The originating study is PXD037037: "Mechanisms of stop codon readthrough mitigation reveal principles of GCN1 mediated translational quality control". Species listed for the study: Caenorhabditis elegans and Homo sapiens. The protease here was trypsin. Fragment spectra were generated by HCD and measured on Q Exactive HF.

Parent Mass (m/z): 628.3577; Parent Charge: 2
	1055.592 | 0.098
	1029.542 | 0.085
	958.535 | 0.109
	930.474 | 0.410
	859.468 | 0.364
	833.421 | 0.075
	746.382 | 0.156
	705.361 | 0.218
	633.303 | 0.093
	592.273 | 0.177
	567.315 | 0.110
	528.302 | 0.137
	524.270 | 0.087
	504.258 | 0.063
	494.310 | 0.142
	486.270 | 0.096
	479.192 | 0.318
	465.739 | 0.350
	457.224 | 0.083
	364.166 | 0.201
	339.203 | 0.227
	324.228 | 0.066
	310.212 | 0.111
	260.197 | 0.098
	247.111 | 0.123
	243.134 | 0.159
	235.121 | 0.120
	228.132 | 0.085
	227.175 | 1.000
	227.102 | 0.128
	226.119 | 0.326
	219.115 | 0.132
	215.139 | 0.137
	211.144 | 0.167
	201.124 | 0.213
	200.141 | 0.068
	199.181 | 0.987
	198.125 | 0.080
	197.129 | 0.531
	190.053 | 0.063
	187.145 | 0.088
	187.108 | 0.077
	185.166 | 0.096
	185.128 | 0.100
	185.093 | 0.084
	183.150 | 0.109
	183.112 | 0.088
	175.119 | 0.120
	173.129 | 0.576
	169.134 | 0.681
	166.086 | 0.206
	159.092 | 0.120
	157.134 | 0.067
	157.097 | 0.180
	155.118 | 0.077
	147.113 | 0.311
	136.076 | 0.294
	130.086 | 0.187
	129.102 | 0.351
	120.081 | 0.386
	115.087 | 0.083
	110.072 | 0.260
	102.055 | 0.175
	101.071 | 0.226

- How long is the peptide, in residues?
  Peptide length = 11 residues.

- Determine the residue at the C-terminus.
  Lysine, i.e. K.

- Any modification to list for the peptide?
  None to report.

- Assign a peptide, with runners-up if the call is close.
  TVPVLLENGWK (prob. 99%)

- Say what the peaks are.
  102.06 is imm(E); 129.10 is y1-H2O; 130.09 is y1-NH3; 147.11 is y1; 159.09 is imm(W); 173.13 is a2; 183.11 is b2-H2O; 201.12 is b2; 504.26 is y4; 528.30 is y9++; 633.30 is y5; 746.38 is y6; 859.47 is y7; 958.54 is y8; 1055.59 is y9

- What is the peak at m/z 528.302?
  The peak at m/z 528.302 is the ion y9++, which here means the last 9 residues (PVLLENGWK), charge 2+.